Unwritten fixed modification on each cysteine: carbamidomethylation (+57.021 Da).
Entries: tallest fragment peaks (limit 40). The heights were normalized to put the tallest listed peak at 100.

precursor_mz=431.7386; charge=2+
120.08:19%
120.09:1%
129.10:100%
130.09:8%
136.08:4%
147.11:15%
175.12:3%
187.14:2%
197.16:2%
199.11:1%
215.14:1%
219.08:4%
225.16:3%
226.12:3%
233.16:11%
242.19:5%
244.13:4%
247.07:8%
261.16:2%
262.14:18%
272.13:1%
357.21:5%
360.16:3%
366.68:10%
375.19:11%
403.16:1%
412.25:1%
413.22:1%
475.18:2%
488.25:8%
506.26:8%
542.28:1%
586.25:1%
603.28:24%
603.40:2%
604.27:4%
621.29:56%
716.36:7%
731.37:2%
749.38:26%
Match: LKDMLDK (99%)
PTMs: none
Elemental formula: C37H67N9O12S
Calculated monoisotopic mass: 861.4630 Da
Intensity explained: 84%
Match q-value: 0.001
From protein: Regulator of microtubule dynamics protein 1 (rmd-1, P34560)
Residues: 107-113
Organism: Caenorhabditis elegans
Precursor neutral mass: 861.463 Da
Residues the ladder does not order: none
Peak annotations: 129.10 (y1-H2O); 621.29 (y5); 749.38 (y6); 603.28 (y5-H2O); 262.14 (y2); 147.11 (y1); 375.19 (y6 2+); 366.68 (y6-NH3 2+); 130.09 (y1-NH3); 506.26 (y4); 247.07 (DM internal); 488.25 (b4); 716.36 (b6); 242.19 (b2); 357.21 (b3); 244.13 (y2-H2O); 219.08 (DM-CO internal); 360.16 (DML internal); 225.16 (b2-NH3); 475.18 (DMLD internal); 731.37 (y6-H2O)

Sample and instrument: The biological material was derived from Caenorhabditis elegans. Cleavage enzyme: trypsin. Which instrument and fragmentation? Orbitrap Exploris 480 and HCD.